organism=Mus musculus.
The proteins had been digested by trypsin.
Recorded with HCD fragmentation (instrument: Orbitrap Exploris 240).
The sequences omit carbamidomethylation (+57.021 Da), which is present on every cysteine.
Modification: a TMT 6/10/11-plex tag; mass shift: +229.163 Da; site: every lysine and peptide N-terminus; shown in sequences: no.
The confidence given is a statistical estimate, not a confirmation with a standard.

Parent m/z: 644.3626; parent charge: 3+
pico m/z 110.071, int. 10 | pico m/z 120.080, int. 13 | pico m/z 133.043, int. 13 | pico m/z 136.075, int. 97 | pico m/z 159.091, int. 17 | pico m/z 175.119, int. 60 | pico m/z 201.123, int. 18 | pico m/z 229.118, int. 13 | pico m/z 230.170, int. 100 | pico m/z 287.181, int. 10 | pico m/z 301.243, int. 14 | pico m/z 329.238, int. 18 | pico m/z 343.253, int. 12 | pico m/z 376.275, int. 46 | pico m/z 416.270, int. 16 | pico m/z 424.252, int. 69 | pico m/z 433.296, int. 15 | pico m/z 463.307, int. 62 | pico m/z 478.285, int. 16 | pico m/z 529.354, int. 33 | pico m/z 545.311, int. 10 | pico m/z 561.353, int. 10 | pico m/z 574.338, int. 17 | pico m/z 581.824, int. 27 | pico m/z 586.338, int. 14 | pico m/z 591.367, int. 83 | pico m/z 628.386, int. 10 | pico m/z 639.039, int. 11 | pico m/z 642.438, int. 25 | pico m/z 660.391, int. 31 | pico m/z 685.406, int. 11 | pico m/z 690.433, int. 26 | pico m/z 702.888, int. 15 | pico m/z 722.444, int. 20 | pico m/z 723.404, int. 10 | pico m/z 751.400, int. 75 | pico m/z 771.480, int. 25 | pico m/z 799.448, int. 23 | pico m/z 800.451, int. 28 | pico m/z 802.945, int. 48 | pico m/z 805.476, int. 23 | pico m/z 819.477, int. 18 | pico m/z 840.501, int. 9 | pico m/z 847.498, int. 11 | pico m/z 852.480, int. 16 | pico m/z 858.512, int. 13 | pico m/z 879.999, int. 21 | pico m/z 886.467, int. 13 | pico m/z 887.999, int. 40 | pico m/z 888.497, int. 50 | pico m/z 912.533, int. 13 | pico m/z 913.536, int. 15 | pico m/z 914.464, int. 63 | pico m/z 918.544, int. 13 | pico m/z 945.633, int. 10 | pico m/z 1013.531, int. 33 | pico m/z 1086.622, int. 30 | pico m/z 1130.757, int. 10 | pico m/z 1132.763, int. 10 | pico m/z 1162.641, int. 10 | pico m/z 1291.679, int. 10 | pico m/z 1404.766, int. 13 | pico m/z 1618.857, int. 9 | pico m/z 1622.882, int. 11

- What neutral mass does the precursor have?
  M = (m/z − 1.00728) × 3 = 1930.066 Da.

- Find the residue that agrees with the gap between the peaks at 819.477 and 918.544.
  That is a gap of 99.067, so it matches valine (V) (residue mass 99.068).

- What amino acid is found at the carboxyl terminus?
  K = lysine.

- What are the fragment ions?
  376.275 y1; 463.307 y2; 690.433 y4; 819.477 y5; 918.544 y6; 478.285 b2; 591.367 b3; 751.400 b4; 914.464 b5; 1013.531 b6; 574.338 y3-NH3; 287.181 y3-H2O^2+; 723.404 a4; 886.467 a5; 120.080 immonium F; 133.043 immonium C(cam); 136.075 immonium Y; 230.170 tag ion

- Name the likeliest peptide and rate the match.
  #1 TFLCYVVEVQSK (near certain, 99%)
Another precursor seems to contribute: VSILESLDKWER, charge 3, m/z 645.04; its peaks: 175.119 y1; 416.270 b2; 529.354 b3; 642.438 b4; 771.480 b5; 847.498 y4; 858.512 b6; 1086.622 b8; 1162.641 y7; 1291.679 y8; 1404.766 y9